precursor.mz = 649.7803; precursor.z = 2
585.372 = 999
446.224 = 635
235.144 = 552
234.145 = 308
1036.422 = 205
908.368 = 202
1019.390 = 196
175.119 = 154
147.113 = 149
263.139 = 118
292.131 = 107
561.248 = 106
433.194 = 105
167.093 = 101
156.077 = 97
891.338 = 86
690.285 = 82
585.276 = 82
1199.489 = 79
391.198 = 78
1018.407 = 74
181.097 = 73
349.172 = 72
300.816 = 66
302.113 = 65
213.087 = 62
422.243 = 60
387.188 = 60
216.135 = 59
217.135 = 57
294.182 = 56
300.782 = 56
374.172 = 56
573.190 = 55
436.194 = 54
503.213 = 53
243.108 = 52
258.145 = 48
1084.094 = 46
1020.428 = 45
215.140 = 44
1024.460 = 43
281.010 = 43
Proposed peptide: VYQW[+31.9898]EDPDSK [probable]
Modifications: dioxidation on W4 | Molecular formula: C57H79N13O22 | Calculated mass: 1297.5463 Da | Error: -0.2 ppm | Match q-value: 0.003 | Source protein: Fatty acid synthase (Fasn, P12785) | Measured neutral mass: 1297.546 Da | Order taken from the database: W4-E5
Fragment matches:
147.113  y1
213.087  internal DP
216.135  y2-H2O
234.145  y2
235.144  a2
263.139  b2
292.131  internal YQ
349.172  y3
374.172  b3-NH3
391.198  b3
446.224  y4
561.248  y5
891.338  y7-NH3
908.368  y7
1018.407  y8-H2O
1019.390  y8-NH3
1036.422  y8
1199.489  y9

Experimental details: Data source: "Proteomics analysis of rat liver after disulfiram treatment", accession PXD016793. The biological source of the sample is Rattus norvegicus. The study asks how long-term dietary disulfiram changes the liver proteome in relation to its anti-obesity effects. Male Sprague-Dawley rats were fed standard diet alone or supplemented with a low or high dose of disulfiram for 12 weeks (8 per group). Livers were analysed by label-free proteomics. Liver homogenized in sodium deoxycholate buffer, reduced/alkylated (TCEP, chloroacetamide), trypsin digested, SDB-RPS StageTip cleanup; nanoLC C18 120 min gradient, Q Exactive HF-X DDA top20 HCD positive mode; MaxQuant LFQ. Conditions of this sample: strain: Sprague-Dawley; material: liver; treatment: disulfiram; dose: 100 mg/kg body weight; medium: standard diet; time: 12 weeks. Protease used: trypsin. Dissociation method: HCD.